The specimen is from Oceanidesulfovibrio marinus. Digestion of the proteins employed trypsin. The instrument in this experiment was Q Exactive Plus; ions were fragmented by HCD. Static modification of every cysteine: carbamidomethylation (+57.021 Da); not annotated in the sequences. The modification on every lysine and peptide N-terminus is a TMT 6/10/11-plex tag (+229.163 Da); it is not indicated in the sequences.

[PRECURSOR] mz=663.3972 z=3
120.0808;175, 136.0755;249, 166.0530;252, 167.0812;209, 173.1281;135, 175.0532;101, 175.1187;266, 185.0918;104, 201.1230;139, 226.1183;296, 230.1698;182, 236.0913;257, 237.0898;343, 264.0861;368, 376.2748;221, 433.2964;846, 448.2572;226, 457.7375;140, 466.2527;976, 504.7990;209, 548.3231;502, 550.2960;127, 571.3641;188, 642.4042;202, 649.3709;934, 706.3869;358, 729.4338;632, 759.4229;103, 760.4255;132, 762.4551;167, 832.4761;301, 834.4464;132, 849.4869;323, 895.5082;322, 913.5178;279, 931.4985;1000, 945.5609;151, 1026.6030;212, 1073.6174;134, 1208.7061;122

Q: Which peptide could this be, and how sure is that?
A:
1) AVELSPSIISITDGK	99%

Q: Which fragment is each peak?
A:
y1 376.27
y2 433.30
y3 548.32
y4 649.37
y5 762.46
y6 849.49
b4 642.40
b5 729.43
b7 913.52
b8 1026.60
b7-H2O 895.51
b10-H2O 1208.71
internal SP-H2O 167.08
internal LS-CO 173.13
internal SP 185.09
internal LS 201.12
intact tag 230.17